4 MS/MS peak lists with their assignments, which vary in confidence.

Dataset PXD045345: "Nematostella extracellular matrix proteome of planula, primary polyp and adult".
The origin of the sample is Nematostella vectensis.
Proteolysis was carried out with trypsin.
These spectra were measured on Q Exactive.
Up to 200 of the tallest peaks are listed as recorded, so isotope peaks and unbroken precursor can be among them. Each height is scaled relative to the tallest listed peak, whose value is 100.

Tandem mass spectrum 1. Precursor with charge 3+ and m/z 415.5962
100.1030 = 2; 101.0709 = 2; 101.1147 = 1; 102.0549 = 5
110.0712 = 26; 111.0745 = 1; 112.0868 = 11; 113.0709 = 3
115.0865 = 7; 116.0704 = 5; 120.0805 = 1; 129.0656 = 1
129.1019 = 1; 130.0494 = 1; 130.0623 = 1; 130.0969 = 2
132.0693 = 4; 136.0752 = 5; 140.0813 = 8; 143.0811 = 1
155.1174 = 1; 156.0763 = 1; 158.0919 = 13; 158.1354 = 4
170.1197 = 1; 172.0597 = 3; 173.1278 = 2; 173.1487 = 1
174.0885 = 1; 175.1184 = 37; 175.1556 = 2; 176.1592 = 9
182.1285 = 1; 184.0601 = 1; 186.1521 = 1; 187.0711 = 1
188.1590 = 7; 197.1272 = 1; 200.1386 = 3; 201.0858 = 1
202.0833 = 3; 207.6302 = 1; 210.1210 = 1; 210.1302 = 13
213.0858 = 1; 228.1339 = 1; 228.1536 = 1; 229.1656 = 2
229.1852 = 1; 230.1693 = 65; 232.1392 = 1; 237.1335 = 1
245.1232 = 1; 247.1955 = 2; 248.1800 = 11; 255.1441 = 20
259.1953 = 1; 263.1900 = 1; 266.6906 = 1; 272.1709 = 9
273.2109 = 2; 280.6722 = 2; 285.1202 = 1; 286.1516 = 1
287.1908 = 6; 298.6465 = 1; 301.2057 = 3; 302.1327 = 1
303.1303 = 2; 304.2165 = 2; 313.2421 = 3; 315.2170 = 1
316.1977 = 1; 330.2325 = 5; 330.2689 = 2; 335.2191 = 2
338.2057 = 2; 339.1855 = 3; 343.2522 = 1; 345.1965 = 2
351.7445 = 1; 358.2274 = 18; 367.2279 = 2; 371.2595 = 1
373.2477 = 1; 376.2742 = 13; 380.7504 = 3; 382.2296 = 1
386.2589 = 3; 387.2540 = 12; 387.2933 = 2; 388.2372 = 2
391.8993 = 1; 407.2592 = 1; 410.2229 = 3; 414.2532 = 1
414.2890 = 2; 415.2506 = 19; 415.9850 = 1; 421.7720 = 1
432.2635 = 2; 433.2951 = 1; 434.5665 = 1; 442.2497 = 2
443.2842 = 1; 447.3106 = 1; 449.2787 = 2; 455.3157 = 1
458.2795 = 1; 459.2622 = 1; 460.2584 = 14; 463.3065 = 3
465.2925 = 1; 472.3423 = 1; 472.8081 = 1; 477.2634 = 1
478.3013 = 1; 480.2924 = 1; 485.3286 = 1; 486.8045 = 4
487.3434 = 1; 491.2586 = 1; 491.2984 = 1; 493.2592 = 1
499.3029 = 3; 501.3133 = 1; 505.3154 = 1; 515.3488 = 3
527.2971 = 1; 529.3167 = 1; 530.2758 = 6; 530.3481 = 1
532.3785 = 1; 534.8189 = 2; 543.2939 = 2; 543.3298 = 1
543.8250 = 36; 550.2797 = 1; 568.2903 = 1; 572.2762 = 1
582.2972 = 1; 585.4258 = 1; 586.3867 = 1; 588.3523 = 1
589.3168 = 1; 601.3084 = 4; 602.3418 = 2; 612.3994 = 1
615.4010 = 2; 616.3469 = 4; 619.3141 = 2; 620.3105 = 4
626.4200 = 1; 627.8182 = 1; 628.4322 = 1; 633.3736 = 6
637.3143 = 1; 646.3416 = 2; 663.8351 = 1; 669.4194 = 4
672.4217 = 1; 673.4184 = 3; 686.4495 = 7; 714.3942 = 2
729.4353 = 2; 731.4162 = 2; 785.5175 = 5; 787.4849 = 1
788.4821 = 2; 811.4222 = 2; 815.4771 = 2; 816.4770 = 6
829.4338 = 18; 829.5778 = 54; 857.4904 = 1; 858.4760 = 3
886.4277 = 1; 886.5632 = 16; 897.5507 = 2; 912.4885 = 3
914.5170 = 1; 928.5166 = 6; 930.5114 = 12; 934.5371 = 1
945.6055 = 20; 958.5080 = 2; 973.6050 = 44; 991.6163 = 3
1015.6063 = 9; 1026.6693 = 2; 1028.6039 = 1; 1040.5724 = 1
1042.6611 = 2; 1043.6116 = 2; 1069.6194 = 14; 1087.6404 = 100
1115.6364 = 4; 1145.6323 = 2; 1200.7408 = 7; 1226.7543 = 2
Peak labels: tag ion (230.1693), b5 (973.6050), y1 (175.1184), y2-NH3 (255.1441), a5 (945.6055), y6 (886.5632), b2 (460.2584), y1-NH3 (158.0919), imm(R-NH3) (112.0868), y2 (272.1709), y4 (686.4495), y5 (785.5175), imm(E) (102.0549), y4-NH3 (669.4194), b4 (616.3469), int TVGK(tmt) (615.4010), a2 (432.2635), b2-H2O (442.2497), y3++ (315.2170), b5-H2O++ (478.3013), y3-NH3 (612.3994), a4 (588.3523)
Top candidate: (tmt)-ETVGK(tmt)PR (0.95)
Taxon: Nematostella vectensis; Order taken from the database: none

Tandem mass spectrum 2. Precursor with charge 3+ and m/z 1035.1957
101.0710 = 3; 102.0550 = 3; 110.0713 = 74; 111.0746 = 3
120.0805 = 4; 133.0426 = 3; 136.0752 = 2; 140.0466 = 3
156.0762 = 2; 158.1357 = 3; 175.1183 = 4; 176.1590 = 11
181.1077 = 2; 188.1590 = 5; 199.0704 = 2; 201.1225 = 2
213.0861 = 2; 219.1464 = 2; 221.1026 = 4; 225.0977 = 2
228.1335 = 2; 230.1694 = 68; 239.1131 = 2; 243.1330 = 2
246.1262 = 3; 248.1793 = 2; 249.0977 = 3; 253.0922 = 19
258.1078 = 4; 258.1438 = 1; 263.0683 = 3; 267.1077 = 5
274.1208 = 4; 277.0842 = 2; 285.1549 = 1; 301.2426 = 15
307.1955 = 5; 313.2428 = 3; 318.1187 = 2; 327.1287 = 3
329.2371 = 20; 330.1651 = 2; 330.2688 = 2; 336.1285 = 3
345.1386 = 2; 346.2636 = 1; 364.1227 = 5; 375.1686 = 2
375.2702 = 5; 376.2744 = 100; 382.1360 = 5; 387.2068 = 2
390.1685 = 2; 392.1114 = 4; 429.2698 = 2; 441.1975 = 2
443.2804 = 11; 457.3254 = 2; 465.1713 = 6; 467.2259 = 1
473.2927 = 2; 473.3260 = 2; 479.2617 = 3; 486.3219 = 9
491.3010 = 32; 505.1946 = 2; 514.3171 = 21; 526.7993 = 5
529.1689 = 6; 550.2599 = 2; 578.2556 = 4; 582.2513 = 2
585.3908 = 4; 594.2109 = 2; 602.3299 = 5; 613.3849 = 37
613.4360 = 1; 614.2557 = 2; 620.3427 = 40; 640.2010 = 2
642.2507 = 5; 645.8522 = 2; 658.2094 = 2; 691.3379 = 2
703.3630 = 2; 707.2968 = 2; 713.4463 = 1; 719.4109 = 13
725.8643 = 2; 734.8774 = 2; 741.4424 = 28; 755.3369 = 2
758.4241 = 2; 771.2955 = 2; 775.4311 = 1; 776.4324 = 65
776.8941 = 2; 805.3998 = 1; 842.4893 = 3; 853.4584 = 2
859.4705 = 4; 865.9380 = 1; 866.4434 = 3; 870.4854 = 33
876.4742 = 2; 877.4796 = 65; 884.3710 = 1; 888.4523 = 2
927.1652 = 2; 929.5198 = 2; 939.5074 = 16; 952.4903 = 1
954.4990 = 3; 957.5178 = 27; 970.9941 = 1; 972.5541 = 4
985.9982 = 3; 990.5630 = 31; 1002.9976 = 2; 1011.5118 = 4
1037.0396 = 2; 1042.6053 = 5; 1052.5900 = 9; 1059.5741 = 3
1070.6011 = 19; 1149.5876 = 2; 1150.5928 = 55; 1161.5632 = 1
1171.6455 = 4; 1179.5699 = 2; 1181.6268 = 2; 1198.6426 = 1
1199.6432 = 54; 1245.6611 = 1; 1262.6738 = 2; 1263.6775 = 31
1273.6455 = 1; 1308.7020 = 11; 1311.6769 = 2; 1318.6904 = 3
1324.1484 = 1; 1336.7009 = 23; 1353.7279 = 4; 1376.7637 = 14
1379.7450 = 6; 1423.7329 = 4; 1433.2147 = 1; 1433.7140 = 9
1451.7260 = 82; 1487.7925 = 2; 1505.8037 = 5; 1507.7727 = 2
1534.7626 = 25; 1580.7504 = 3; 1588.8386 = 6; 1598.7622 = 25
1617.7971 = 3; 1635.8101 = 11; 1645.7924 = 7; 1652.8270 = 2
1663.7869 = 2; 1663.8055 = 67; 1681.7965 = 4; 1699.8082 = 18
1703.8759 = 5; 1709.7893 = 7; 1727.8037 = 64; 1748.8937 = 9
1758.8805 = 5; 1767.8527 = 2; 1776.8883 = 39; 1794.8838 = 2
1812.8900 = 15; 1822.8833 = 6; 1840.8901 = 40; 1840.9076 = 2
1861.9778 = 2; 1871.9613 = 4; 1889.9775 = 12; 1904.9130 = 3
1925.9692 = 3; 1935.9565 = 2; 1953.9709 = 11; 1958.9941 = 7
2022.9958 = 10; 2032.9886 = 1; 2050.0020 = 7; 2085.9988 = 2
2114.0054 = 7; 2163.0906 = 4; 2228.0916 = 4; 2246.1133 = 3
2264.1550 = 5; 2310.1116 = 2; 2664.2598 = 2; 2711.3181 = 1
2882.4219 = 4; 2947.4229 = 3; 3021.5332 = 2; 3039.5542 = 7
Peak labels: no ion series assigned
Top candidate: unidentified

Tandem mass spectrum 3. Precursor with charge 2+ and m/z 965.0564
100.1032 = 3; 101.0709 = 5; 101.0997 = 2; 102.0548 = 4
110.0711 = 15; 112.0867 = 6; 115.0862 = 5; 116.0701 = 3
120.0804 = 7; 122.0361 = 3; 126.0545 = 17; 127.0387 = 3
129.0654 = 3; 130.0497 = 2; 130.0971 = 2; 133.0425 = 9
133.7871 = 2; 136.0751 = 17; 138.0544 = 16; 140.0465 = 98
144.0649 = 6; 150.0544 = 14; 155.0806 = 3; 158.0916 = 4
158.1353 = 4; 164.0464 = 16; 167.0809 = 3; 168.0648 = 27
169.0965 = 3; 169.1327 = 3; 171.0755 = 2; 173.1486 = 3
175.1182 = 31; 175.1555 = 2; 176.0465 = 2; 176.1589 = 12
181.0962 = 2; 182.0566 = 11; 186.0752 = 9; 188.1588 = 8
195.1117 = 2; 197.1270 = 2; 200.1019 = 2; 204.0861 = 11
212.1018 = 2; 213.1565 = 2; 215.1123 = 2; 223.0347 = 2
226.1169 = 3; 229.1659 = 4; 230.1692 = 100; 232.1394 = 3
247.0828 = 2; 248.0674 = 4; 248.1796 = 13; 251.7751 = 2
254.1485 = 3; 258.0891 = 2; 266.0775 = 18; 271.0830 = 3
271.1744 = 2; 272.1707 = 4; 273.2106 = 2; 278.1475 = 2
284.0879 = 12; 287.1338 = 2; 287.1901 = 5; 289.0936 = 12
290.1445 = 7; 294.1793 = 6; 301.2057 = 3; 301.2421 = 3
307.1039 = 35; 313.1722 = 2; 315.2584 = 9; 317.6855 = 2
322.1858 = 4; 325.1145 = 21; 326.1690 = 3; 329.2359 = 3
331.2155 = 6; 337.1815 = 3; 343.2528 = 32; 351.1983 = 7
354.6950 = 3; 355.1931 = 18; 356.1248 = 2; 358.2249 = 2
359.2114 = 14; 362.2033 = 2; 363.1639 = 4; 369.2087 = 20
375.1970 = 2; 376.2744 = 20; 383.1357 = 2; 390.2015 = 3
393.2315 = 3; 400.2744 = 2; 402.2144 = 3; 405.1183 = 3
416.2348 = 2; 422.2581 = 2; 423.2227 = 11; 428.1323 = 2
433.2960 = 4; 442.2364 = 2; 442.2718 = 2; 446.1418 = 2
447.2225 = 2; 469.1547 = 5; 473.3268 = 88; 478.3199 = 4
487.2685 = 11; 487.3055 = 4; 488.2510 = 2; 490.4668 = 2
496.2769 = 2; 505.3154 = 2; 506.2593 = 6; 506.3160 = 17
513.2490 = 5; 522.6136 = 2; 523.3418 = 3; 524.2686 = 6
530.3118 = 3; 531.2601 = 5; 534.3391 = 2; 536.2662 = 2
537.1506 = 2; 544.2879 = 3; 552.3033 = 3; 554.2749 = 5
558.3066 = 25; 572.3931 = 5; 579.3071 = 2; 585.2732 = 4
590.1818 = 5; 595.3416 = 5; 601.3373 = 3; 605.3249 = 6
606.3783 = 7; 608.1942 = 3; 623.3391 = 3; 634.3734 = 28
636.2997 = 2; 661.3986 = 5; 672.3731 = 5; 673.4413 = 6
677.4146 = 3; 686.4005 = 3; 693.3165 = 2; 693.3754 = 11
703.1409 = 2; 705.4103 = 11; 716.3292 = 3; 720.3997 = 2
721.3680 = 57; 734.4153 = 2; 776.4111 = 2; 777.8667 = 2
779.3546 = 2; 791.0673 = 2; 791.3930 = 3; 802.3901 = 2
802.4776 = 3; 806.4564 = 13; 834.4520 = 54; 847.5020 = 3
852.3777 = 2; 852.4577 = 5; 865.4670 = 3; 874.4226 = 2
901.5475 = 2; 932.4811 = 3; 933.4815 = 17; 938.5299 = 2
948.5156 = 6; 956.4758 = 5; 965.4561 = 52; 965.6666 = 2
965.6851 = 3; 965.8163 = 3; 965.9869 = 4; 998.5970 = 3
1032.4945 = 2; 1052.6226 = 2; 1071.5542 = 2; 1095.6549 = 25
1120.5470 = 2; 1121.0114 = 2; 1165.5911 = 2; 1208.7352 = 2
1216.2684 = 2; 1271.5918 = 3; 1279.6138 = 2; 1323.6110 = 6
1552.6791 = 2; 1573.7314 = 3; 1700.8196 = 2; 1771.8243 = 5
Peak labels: tag ion (230.1692), y2 (473.3268), b4 (721.3680), b5 (834.4520), b3 (558.3066), y8 (1095.6549), y1 (376.2744), imm(Y) (136.0751), b1 (359.2114), a5 (806.4564), int PPVE (423.2227), b2 (487.2685), a4 (693.3754), int PPVET (524.2686), int PPV (294.1793), a1 (331.2155), y4 (673.4413), imm(Q) (101.0709), y3 (572.3931), int QAY (363.1639), imm(E) (102.0548), y7 (998.5970), y5 (802.4776), a3 (530.3118), int PVE (326.1690), int PPVETV (623.3391), y10++ (686.4005), y6 (901.5475), y9 (1208.7352), y6-H2O++ (442.2718)
Top candidate: (tmt)-EQAYIPPVETVPK(tmt) (0.99)
Taxon: Nematostella vectensis; Order taken from the database: none

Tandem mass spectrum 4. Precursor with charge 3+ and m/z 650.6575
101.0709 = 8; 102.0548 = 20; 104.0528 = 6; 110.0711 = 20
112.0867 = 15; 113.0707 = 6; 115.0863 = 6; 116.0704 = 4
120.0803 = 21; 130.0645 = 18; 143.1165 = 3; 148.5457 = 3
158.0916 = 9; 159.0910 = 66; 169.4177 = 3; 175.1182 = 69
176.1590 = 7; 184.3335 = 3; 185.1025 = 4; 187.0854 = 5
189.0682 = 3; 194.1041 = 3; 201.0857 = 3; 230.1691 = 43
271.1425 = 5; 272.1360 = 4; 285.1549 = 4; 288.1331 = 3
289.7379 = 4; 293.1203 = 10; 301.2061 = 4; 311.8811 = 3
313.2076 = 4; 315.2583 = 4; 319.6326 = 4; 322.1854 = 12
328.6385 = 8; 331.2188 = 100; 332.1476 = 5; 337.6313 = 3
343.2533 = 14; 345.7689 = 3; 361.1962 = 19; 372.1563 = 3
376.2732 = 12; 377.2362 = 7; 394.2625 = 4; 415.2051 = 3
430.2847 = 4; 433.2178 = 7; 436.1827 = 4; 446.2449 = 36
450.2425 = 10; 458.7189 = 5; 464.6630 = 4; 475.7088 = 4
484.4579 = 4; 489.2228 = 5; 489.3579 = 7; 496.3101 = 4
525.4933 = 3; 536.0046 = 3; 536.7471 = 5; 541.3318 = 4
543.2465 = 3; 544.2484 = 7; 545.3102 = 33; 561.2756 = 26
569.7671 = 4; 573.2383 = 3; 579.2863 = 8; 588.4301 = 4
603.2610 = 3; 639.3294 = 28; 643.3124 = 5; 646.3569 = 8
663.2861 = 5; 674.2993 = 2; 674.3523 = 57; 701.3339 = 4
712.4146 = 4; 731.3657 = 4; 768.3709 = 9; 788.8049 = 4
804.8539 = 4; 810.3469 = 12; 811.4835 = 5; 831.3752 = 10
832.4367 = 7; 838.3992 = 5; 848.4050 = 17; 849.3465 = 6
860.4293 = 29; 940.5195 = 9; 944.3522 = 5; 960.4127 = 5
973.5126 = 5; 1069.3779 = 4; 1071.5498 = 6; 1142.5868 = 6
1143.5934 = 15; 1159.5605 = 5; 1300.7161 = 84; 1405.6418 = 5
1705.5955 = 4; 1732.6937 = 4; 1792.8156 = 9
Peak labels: y2 (331.2188), y1 (175.1182), imm(W) (159.0910), b4 (674.3523), tag ion (230.1691), y3 (446.2449), b3 (545.3102), b5 (860.4293), y4 (561.2756), imm(E) (102.0548), y7 (848.4050), imm(R-NH3) (112.0867), b1 (343.2533), y7-NH3 (831.3752), y1-NH3 (158.0916), a4 (646.3569), a5 (832.4367), y4-NH3 (544.2484), imm(M) (104.0528), y11 (1405.6418), y8-NH3 (960.4127), y5-NH3 (643.3124), b6 (973.5126), y8++ (489.2228), b2 (430.2847), y4-H2O++ (272.1360), a1 (315.2583), y2-H2O (313.2076), int GM (189.0682)
Top candidate: (tmt)-ISDEWLEGMVDDRR (0.99)
Taxon: Nematostella vectensis; Order taken from the database: G8-V10